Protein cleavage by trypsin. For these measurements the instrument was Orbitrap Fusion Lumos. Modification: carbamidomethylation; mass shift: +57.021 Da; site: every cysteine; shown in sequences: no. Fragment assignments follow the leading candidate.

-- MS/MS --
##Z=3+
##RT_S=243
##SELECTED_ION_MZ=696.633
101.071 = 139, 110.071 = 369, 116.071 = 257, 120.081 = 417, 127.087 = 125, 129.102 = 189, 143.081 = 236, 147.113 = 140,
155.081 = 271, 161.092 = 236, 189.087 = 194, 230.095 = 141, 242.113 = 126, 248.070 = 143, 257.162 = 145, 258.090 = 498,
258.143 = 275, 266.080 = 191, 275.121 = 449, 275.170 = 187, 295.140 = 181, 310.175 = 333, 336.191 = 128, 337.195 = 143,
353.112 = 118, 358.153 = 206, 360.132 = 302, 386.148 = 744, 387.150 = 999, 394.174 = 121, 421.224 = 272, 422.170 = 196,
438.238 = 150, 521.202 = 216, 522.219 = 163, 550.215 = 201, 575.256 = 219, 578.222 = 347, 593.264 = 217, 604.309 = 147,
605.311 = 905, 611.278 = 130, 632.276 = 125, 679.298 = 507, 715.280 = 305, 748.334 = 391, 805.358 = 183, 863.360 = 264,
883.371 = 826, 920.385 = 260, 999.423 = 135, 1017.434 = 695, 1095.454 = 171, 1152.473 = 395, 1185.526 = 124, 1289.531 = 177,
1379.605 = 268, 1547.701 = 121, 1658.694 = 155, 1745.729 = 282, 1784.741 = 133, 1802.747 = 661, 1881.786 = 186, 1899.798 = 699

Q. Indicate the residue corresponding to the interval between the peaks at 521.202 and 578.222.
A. They sit 57.020 apart, and that matches glycine (G) (residue mass 57.021).

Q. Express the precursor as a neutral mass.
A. 2086.877 Da, calculated as (m/z − 1.00728) × 3.

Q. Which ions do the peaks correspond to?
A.
ion	m/z
y2 +CS	266.080
y3 +S	353.112
y5 +PA	521.202
y6 +G	578.222
y7 +H	715.280
y9 +PA	883.371
y11 +PD	1095.454
y12 +G	1152.473
y13 +H	1289.531
y18	1658.694
y19 +S	1745.729
y20 +G	1802.747
y21 +P	1899.798
b2 +ST	189.087
y2-H2O	248.070
y20-H2O	1784.741
y21-H2O	1881.786
a2	161.092
a3	258.143
internal-PGS	242.113
internal-PAHGPD	575.256
Imm-H	110.071

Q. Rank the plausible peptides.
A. STPGSGSGPAHGPDPAHGPASCS (99%)